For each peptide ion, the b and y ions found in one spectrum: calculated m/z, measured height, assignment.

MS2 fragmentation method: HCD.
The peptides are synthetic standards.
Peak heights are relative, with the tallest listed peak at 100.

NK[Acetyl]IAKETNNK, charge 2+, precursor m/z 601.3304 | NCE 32
147.113	12	y1
261.156	11	y2
285.156	100	b2
375.199	3	y3
398.240	27	b3
459.256	5	y8++
469.277	5	b4
476.246	13	y4
544.309	20	y9++
605.289	13	y5
726.414	8	b6
733.384	14	y6
804.421	59	y7
827.462	2	b7
917.505	68	y8
941.505	7	b8
1055.548	5	b9

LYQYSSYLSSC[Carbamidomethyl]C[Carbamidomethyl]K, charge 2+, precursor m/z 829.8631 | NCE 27
147.113	3	y1
277.155	37	b2
307.143	10	y2
405.213	63	b3
467.174	13	y3
554.206	31	y4
568.277	12	b4
641.238	71	y5
655.309	6	b5
691.789	18	y11++
742.341	4	b6
754.322	47	y6
773.321	10	y12++
905.404	5	b7
917.386	36	y7
1004.418	53	y8
1018.488	3	b8
1091.450	100	y9
1254.513	95	y10
1382.572	30	y11

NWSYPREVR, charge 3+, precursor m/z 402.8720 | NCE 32
175.119	19	y1
274.187	32	y2
280.169	2	y4++
301.130	1	b2
328.696	23	y5++
403.230	9	y3
410.227	23	y6++
453.743	100	y7++
546.783	14	y8++
656.384	2	y5

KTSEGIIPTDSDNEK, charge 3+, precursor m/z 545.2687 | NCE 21
308.669	2	b6++
365.211	7	b7++
413.737	2	b8++
453.196	100	y8++
503.246	2	b5
509.738	8	y9++
592.257	2	y5
616.330	53	b6
702.828	3	y13++
707.284	5	y6
729.414	47	b7
808.332	6	y7
905.385	41	y8

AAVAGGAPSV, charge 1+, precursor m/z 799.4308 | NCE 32
143.081	2	b2
205.118	5	y2
242.150	16	b3
302.171	100	y3
313.187	9	b4
370.208	4	b5
373.208	12	y4
427.230	37	b6
487.251	4	y6
498.267	26	b7
558.288	4	y7
595.320	2	b8

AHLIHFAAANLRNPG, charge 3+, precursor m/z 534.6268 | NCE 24
173.092	65	y2
209.103	42	b2
278.664	2	y5++
286.669	19	b5++
287.135	3	y3
322.187	12	b3
335.685	6	y6++
360.203	59	b6++
371.204	7	y7++
395.722	100	b7++
406.722	4	y8++
431.240	80	b8++
435.271	6	b4
442.241	5	y9++
443.236	20	y4
466.759	41	b9++
515.775	11	y10++
523.780	30	b10++
556.320	20	y5
572.330	33	b5
580.322	7	b11++
584.305	15	y11++
640.847	12	y12++
658.373	7	b12++
670.363	46	y6
697.389	48	y13++
715.394	36	b13++
719.399	4	b6
741.400	34	y7
765.918	2	y14++
790.436	5	b7
812.437	50	y8
861.473	6	b8
883.474	24	y9
932.510	4	b9
1030.543	5	y10
1046.553	1	b10

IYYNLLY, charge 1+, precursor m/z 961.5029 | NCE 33
182.081	4	y1
277.155	100	b2
295.165	16	y2
440.218	36	b3
554.261	100	b4
667.345	55	b5
780.429	7	b6

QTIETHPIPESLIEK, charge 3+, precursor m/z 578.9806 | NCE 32
147.113	13	y1
230.114	5	b2
276.155	12	y2
389.239	9	y3
408.229	26	y7++
502.324	3	y4
513.297	5	y9++
581.827	11	y10++
589.356	13	y5
632.351	7	y11++
696.872	22	y12++
710.347	2	b6
718.398	6	y6
753.414	16	y13++
803.938	6	y14++
815.451	100	y7
928.535	5	y8
1025.588	46	y9

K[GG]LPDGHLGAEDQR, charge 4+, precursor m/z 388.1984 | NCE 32
175.119	16	y1
303.178	100	y2
356.229	5	b2
381.698	1	b6++
398.855	3	y11+++
418.204	12	y3
463.228	8	y8++
491.739	7	y9++
547.247	11	y4
549.252	14	y10++
597.779	10	y11++
618.284	11	y5
675.306	84	y6
788.390	45	y7
925.449	3	y8
982.470	4	y9
1097.497	2	y10

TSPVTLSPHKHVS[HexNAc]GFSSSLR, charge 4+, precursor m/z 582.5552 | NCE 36
175.119	34	y1
189.087	74	b2
286.140	6	b3
385.208	11	b4
462.267	32	y4
549.299	34	y5
599.340	9	b6
686.372	21	b7
696.367	12	y6
753.389	45	y7
783.425	27	b8
821.421	13	y13++
920.484	100	b9
921.479	12	y15++

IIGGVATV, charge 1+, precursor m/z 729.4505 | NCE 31
118.086	3	y1
219.134	45	y2
227.175	75	b2
284.197	20	b3
290.171	23	y3
341.218	100	b4
389.239	3	y4
440.287	48	b5
446.261	3	y5
503.282	12	y6
511.324	25	b6
612.372	14	b7
616.366	6	y7